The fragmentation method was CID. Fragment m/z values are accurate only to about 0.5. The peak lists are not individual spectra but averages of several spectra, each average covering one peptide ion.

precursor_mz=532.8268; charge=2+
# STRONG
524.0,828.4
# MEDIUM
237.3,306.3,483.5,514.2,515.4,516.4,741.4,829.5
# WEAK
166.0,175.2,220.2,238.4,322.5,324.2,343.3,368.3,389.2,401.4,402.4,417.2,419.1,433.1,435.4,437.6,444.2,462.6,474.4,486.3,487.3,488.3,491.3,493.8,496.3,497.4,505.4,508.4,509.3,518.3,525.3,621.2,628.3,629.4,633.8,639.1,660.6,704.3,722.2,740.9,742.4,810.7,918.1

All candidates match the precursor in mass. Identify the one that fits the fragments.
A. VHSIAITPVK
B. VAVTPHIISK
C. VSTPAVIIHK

A fits best. Compare the matched b and y ions: 13 for A, 2 for B and 3 for C.

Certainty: 0.99
Matched peaks:
y_3 +PVK 343.3
y_4 +T 444.2
y_6 +AI 628.3
y_7 +I 741.4
y_8 +S 828.4
y_9++ +H 483.5
b_2 +VH 237.3
b_3 +S 324.2
b_6 +IAI 621.2
y_9-H2O++ 474.4
b_7-H2O 704.3
p-H2O++ 524.0
y_6 13C 629.4
y_7 13C 742.4
y_8 13C 829.5